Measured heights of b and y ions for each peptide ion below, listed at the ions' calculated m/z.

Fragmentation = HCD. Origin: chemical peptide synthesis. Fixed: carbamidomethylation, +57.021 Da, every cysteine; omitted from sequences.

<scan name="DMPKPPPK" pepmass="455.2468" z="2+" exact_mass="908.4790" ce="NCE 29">
<mz>147.113 244.166 247.075 283.687 285.141 332.213 333.668 341.218 344.127 397.733 438.271 472.222 566.366 569.275 663.419 666.328</mz>
<relInt>0.04 0.08 0.13 0.01 0.02 0.57 0.05 0.09 0.01 0.06 1.00 0.01 0.06 0.06 0.61 0.02</relInt>
<annotation>"y1" "y2" "b2" "y5^2" "b5^2" "y6^2" "b6^2" "y3" "b3" "y7^2" "y4" "b4" "y5" "b5" "y6" "b6"</annotation>
</scan>

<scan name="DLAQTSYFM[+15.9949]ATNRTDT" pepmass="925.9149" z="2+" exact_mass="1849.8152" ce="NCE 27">
<mz>120.066 229.118 235.092 300.155 336.140 428.214 492.241 529.262 536.740 606.284 616.294 618.272 661.788 707.332 712.312 758.348 776.341 778.369 779.357 808.872 811.859 866.386 868.401 926.425 1072.473 1073.461 1144.498 1235.536 1245.546 1322.568 1359.589 1423.616 1515.690 1551.674</mz>
<relInt>0.01 0.89 0.02 0.59 0.06 0.34 0.22 0.46 0.02 0.41 0.13 0.02 0.01 0.46 0.05 0.09 0.29 0.60 0.22 0.04 0.20 0.06 0.01 0.85 1.00 0.42 0.05 0.57 0.04 0.81 0.11 0.73 0.05 0.09</relInt>
<annotation>"y1" "b2" "y2" "b3" "y3" "b4" "y4" "b5" "y9^2" "y5" "b6" "y10^2" "y11^2" "y6" "y12^2" "b13^2" "y13^2" "y7" "b7" "b14^2" "y14^2" "b15^2" "y15^2" "b8" "y9" "b9" "b10" "y10" "b11" "y11" "b12" "y12" "b13" "y13"</annotation>
</scan>

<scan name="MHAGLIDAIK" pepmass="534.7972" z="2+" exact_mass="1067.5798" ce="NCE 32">
<mz>147.113 260.197 269.107 312.170 331.234 340.144 369.684 397.165 405.202 446.261 469.277 510.249 559.345 623.333 672.429 729.451 738.360 800.488 809.397 922.482 937.547</mz>
<relInt>0.24 0.08 1.00 0.01 0.15 0.23 0.02 0.03 0.01 0.09 0.60 0.07 0.06 0.04 0.03 0.28 0.11 0.75 0.17 0.04 0.08</relInt>
<annotation>"y1" "y2" "b2" "b6^2" "y3" "b3" "b7^2" "b4" "b8^2" "y4" "y9^2" "b5" "y5" "b6" "y6" "y7" "b7" "y8" "b8" "b9" "y9"</annotation>
</scan>

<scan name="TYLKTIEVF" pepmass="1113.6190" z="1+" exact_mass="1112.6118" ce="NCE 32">
<mz>265.118 378.202 506.297 607.345 720.429 736.424 849.472 948.540</mz>
<relInt>1.00 0.43 0.33 0.76 0.30 0.23 0.47 0.19</relInt>
<annotation>"b2" "b3" "b4" "b5" "b6" "y6" "b7" "b8"</annotation>
</scan>

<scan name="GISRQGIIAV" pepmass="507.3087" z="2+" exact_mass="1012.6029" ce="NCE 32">
<mz>118.086 171.113 189.123 258.145 271.656 300.167 302.207 356.709 413.251 414.246 448.769 542.305 599.326 712.410 756.473 825.494 843.505 896.531</mz>
<relInt>0.26 0.05 0.49 0.01 0.01 0.01 0.03 0.07 0.01 0.05 0.01 0.05 0.19 1.00 0.02 0.65 0.11 0.21</relInt>
<annotation>"y1" "b2" "y2" "b3" "b5^2" "b6^2" "y3" "b7^2" "b8^2" "b4" "b9^2" "b5" "b6" "b7" "y7" "b8" "y8" "b9"</annotation>
</scan>

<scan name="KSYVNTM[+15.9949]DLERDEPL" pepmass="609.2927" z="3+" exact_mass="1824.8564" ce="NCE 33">
<mz>132.102 216.134 229.155 296.658 315.166 347.182 379.198 420.700 478.266 592.309 629.325 677.327 693.357 734.840 758.368 799.362 840.392 847.888 871.452 955.419 986.479 1133.514</mz>
<relInt>0.11 0.05 1.00 0.01 0.01 0.02 0.06 0.01 0.11 0.07 0.07 0.03 0.07 0.09 0.26 0.29 0.01 0.01 0.07 0.07 0.13 0.01</relInt>
<annotation>"y1" "b2" "y2" "b5^2" "y5^2" "b6^2" "b3" "b7^2" "b4" "b5" "y5" "b11^2" "b6" "b12^2" "y6" "b13^2" "b7" "b14^2" "y7" "b8" "y8" "y9"</annotation>
</scan>

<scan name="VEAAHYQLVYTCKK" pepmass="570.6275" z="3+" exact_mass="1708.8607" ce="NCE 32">
<mz>147.113 218.123 229.118 254.629 268.647 275.208 300.155 336.161 350.178 371.193 399.713 400.190 435.238 456.255 456.732 506.267 508.251 520.284 536.286 601.816 670.345 671.315 699.349 705.864 741.382 798.418 799.373 805.903 911.502 912.457 1011.526 1039.560 1174.589 1202.624 1339.683 1410.720</mz>
<relInt>0.12 0.01 0.66 0.01 0.02 0.18 0.08 0.01 0.14 0.01 0.07 0.19 0.24 0.02 0.06 0.01 0.08 0.01 0.40 0.05 0.54 0.13 0.92 0.19 1.00 0.36 0.38 0.72 0.22 0.40 0.06 0.15 0.01 0.21 0.01 0.01</relInt>
<annotation>"y1" "y3^2" "b2" "b5^2" "y4^2" "y2" "b3" "b6^2" "y5^2" "b4" "y6^2" "b7^2" "y3" "y7^2" "b8^2" "b9^2" "b5" "y8^2" "y4" "y9^2" "y10^2" "b6" "y5" "y11^2" "y12^2" "y6" "b7" "y13^2" "y7" "b8" "b9" "y8" "b10" "y9" "y10" "y11"</annotation>
</scan>

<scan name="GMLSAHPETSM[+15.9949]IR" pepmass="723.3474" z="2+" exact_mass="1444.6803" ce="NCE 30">
<mz>175.119 189.069 288.203 302.153 389.185 425.210 493.740 529.258 572.774 597.281 623.318 629.316 752.361 849.413 986.472 1057.510 1144.542</mz>
<relInt>0.07 0.12 0.02 0.02 0.03 0.02 0.25 0.03 0.12 0.40 0.05 0.09 0.03 1.00 0.15 0.05 0.06</relInt>
<annotation>"y1" "b2" "y2" "b3" "b4" "y7^2" "y8^2" "y9^2" "y10^2" "b6" "y5" "y11^2" "y6" "y7" "y8" "y9" "y10"</annotation>
</scan>

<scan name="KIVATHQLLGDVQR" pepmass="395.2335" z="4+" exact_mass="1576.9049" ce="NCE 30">
<mz>175.119 201.627 242.186 303.178 325.703 389.732 402.246 446.274 502.816 517.273 574.294 588.840 650.398 778.457</mz>
<relInt>0.48 0.05 0.04 1.00 0.05 0.86 0.60 0.30 0.04 0.15 0.37 0.05 0.28 0.03</relInt>
<annotation>"y1" "y3^2" "b2" "y2" "b6^2" "b7^2" "y3" "b8^2" "b9^2" "y4" "y5" "b11^2" "b6" "b7"</annotation>
</scan>

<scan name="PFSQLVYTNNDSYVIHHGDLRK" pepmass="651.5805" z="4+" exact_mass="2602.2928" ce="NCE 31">
<mz>147.113 245.128 332.160 363.206 416.298 431.736 460.219 488.278 537.812 573.303 588.346 590.296 619.344 662.860 672.372 715.368 720.373 725.405 777.395 834.416 835.435 862.464 884.940 966.472</mz>
<relInt>0.15 0.18 0.14 0.10 0.57 0.18 0.56 0.17 0.19 1.00 0.20 0.10 0.27 0.68 0.83 0.06 0.41 0.31 0.42 0.53 0.34 0.36 0.45 0.43</relInt>
<annotation>"y1" "b2" "b3" "y6^2" "y3" "y7^2" "b4" "y8^2" "y9^2" "b5" "y5" "y15^3" "y10^2" "y11^2" "b6" "y18^3" "y12^2" "y6" "y13^2" "y14^2" "b7" "y7" "y15^2" "y16^2"</annotation>
</scan>

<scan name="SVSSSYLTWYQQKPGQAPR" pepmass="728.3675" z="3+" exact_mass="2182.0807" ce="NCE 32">
<mz>175.119 187.108 272.172 274.140 343.209 586.812 625.342 679.852 724.351 730.376 753.437 786.918 868.449 881.495 911.965 955.481 956.465 998.997 1172.617 1358.696 1459.744</mz>
<relInt>0.32 0.55 0.12 0.11 0.10 0.20 1.00 0.31 0.06 0.50 0.21 0.33 0.20 0.19 0.16 0.14 0.16 0.52 0.20 0.13 0.10</relInt>
<annotation>"y1" "b2" "y2" "b3" "y3" "y10^2" "y6" "y11^2" "b7" "y12^2" "y7" "y13^2" "y14^2" "y8" "y15^2" "y16^2" "b17^2" "y17^2" "y10" "y11" "y12"</annotation>
</scan>

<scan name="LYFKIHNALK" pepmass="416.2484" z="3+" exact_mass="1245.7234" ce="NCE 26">
<mz>147.113 260.197 277.155 412.261 445.277 485.795 494.274 567.327 582.336 695.420 823.515</mz>
<relInt>0.26 0.04 0.08 0.18 0.06 1.00 0.10 0.74 0.18 0.22 0.12</relInt>
<annotation>"y1" "y2" "b2" "y7^2" "y4" "y8^2" "b8^2" "y9^2" "y5" "y6" "y7"</annotation>
</scan>

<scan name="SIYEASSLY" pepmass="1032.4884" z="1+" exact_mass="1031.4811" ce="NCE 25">
<mz>182.081 201.123 295.165 364.187 469.229 493.229 540.266 564.266 651.298 669.309 738.330 832.372 851.415</mz>
<relInt>0.02 0.15 0.08 0.22 0.08 0.67 0.17 1.00 0.58 0.11 0.27 0.14 0.19</relInt>
<annotation>"y1" "b2" "y2" "b3" "y4" "b4" "y5" "b5" "b6" "y6" "b7" "y7" "b8"</annotation>
</scan>